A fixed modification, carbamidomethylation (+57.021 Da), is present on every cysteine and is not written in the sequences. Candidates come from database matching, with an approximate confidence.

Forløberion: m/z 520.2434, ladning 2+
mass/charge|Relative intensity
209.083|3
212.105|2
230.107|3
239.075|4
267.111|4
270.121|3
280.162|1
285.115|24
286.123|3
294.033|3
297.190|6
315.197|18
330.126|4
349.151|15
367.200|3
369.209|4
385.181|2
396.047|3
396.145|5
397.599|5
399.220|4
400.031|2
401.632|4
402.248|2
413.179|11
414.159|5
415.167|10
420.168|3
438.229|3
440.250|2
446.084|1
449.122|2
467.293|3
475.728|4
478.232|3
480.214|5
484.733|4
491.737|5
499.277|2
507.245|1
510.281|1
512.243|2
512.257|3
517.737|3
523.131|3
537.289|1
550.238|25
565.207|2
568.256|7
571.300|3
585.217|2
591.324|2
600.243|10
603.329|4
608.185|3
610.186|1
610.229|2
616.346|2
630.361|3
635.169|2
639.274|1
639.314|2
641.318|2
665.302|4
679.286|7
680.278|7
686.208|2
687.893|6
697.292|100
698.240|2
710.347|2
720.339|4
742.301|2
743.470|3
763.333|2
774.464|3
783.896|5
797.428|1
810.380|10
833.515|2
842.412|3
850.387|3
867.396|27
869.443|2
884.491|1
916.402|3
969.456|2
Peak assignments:
m/z 212.11: b3-H2O
m/z 267.11: y2-H2O
m/z 285.12: y2
m/z 349.15: y5^2
m/z 396.15: y3-H2O
m/z 413.18: internal PWE
m/z 414.16: y3
m/z 440.25: b5
m/z 475.73: y8-H2O^2
m/z 484.73: y8^2
m/z 550.24: internal PWEH
m/z 600.24: y4
m/z 679.29: y5-H2O
m/z 697.29: y5
m/z 810.38: y6
m/z 867.40: y7
Plausible peptides: {"ATGLPWEHE": 0.99}
Elemental formula: C47H66N12O15 | Precursor mass error: -4.6 ppm | Bonds covered: 7 of 8 | Species: Caulobacter vibrioides | Measured neutral mass: 1038.472 Da | Order not shown by the fragments: H8-E9

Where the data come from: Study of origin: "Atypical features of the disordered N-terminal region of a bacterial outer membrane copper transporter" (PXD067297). Taxonomy: Caulobacter vibrioides NA1000. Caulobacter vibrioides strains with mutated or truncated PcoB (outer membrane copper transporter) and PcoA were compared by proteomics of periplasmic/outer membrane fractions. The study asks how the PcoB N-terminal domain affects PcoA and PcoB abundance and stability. Recorded for this sample: strain: NA1000; medium: PYE. The peptides come from proteins digested with trypsin. The experiment used timsTOF Pro as its mass spectrometer.